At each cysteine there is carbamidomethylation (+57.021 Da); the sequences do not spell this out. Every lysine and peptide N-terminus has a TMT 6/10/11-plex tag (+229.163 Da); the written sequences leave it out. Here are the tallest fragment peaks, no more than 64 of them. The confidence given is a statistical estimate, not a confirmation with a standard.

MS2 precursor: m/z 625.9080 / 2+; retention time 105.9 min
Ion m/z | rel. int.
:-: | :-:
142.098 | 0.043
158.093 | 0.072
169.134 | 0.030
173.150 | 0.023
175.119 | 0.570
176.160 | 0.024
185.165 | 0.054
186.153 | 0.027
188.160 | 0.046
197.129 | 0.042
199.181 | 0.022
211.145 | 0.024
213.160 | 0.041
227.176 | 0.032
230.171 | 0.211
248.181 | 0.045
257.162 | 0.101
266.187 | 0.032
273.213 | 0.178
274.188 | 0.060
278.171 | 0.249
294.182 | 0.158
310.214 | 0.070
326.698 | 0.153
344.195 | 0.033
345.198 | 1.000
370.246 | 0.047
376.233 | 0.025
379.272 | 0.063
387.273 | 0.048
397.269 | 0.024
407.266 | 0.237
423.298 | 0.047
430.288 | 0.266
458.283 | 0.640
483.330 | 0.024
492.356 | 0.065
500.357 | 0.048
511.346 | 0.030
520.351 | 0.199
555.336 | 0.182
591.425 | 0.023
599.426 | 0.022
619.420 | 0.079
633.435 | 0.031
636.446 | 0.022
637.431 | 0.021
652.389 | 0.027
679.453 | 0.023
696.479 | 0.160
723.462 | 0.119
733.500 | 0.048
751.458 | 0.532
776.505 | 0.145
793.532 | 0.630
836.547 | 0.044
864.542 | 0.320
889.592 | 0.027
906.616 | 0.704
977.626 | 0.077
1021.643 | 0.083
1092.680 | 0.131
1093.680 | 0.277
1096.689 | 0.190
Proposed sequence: DLPPVLLVR, 0.99
Modified residues: only the fixed ones
Precursor mass error: +4.3 ppm
Cleavages seen: 8 of 8
From protein: Solute carrier family 12 member 2 (Slc12a2, P55012)
Position in protein: 1186-1194
Protein's organism: Mus musculus
Neutral mass: 1249.801 Da
Fragment ions:
175.119	y(1)
274.188	y(2)
387.273	y(3)
500.357	y(4)
599.426	y(5)
696.479	y(6)
793.532	y(7)
397.269	y(7) 2+
906.616	y(8)
345.198	b(1)
458.283	b(2)
555.336	b(3)
652.389	b(4)
751.458	b(5)
864.542	b(6)
977.626	b(7)
158.093	y(1)-NH3
257.162	y(2)-NH3
370.246	y(3)-NH3
483.330	y(4)-NH3
679.453	y(6)-NH3
776.505	y(7)-NH3
889.592	y(8)-NH3
430.288	a(2)
723.462	a(5)
836.547	a(6)
169.134	int(PV-CO)
185.165	int(VL-CO)
197.129	int(PV)
199.181	int(LL-CO)
211.145	int(LP)
213.160	int(VL)
227.176	int(LL)
294.182	int(PPV)
310.214	int(PVL)
407.266	int(LPPV)
423.298	int(PVLL)
520.351	int(PPVLL)
619.420	int(PPVLLV)
230.171	whole tag

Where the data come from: Derived from Mus musculus. Experimental condition: material: spinal cord, Triton X-100 insoluble fraction; extract: 0.5% Triton X-100 insoluble fraction. Enzyme used for proteolysis: trypsin. Spectra from Orbitrap Fusion Lumos.